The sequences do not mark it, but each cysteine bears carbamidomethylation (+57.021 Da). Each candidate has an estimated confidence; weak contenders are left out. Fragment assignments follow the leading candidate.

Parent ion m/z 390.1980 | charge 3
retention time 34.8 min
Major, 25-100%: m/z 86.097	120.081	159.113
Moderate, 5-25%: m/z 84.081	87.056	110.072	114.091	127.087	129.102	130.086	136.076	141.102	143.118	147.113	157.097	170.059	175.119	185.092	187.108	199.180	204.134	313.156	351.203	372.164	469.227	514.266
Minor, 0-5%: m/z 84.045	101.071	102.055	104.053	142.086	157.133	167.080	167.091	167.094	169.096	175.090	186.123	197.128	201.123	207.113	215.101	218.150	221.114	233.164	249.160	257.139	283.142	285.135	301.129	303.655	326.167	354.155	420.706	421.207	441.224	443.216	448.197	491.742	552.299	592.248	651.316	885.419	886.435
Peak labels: -
Proposed peptides: no reliable match

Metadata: The sample originates from Phaeodactylum tricornutum. Protein digestion was performed with trypsin. Instrument = Q Exactive Plus.